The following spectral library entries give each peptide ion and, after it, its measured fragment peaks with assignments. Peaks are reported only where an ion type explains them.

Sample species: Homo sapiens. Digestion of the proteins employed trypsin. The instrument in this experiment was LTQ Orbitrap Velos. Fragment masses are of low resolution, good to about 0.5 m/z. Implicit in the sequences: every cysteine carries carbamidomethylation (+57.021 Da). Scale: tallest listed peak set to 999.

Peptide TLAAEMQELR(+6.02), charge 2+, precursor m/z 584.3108
187.1	160	a2+
215.0	177	b2+
286.1	148	b3+
294.1	87	y2+
357.1	118	b4+
423.2	112	y3+
468.2	165	b5-H2O+
477.2	244	y8++
486.2	126	b5+
551.3	237	y4+
575.3	575	parent-H2O++
664.3	78	y5-H2O+
682.3	315	y5+
745.3	82	b7+
811.3	379	y6+
874.3	90	b8+
882.3	389	y7+
953.3	999	y8+
987.3	83	b9+
Reliability: almost certain, 99%

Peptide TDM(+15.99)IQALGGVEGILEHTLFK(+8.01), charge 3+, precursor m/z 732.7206
346.1	32	b3-H2O+
364.1	107	b3+
449.2	36	a4+
459.2	37	b4-H2O+
477.2	67	b4+
533.4	42	y9++
587.3	37	b5-H2O+
605.3	51	b5+
661.0	642	y18+++
704.6	542	y13++
761.1	332	y14++
789.4	84	b7+
796.6	640	y15++
860.7	999	y16++
895.5	74	y7+
903.3	47	b9+
917.2	688	y17++
990.8	481	y18++
Reliability: almost certain, 99%

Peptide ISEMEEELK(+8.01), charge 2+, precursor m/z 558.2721
173.2	66	a2+
183.1	48	b2-H2O+
201.1	172	b2+
268.2	86	y2+
312.2	131	b3-H2O+
330.2	64	b3+
397.3	65	y3+
449.3	71	y7-H2O++
461.2	64	b4+
526.5	395	y4+
527.5	127	y4+ iso1
549.4	642	parent-H2O++
655.4	303	y5+
656.3	65	y5+ iso1
786.4	492	y6+
787.4	113	y6+ iso1
830.4	39	b7-H2O+
848.3	76	b7+
897.5	75	y7-H2O+
915.5	999	y7+
916.5	275	y7+ iso1
961.5	69	b8+
984.5	74	y8-H2O+
1002.5	614	y8+
1003.5	187	y8+ iso1
Reliability: almost certain, 99%